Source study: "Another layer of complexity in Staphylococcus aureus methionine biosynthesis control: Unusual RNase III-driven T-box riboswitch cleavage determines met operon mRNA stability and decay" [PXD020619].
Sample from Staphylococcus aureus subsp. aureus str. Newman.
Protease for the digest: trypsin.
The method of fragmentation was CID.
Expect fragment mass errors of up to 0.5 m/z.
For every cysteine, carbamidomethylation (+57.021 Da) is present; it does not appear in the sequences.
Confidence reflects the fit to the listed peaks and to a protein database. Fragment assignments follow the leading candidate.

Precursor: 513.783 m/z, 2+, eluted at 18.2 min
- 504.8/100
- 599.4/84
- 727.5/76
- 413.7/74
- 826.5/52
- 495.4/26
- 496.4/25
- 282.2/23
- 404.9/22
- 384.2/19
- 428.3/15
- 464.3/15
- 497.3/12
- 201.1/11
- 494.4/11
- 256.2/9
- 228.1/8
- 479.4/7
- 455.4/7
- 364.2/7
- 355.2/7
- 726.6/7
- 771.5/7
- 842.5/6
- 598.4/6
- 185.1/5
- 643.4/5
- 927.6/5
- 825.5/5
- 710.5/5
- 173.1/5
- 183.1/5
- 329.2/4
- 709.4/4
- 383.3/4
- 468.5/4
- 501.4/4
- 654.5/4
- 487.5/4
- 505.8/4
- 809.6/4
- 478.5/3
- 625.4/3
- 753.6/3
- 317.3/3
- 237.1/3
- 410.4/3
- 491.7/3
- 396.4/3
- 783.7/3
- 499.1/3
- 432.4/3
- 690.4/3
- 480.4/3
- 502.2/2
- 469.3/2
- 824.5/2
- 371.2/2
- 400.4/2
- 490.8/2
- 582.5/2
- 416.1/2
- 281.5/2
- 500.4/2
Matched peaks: y2 +AR[Label:13C(6)15N(4)] 256.2; y3 +Q 384.2; y5 +SQ 599.4; y6 +Q 727.5; y7 +V 826.5; y7 2+ 413.7; y8 +T 927.6; y8 2+ 464.3; b2 +VT 201.1; b4 +VQ 428.3; b6 +SQ 643.4; b7 +Q 771.5; b8 +A 842.5; y4-H2O 494.4; y6-H2O 709.4; y6-NH3 710.5; y7-H2O 2+ 404.9; b2-H2O 183.1; b3-H2O 282.2; b4-H2O 410.4; b6-H2O 625.4; b8-H2O 824.5; b8-NH3 825.5; precursor-H2O 2+ 504.8
Leading candidate: VTVQSQQAR[Label:13C(6)15N(4)]
Estimated probability: 99%
Modifications: a heavy SILAC label on R9 | Molecular formula: C35[13C]6H73N11[15N]4O15 | Backbone bonds with an ion: 7 of 8 | Source protein: N-acetylglucosamine-6-phosphate deacetylase (nagA, A0A0H3K7G5) | Neutral mass: 1025.551 Da | Order not shown by the fragments: S5-Q6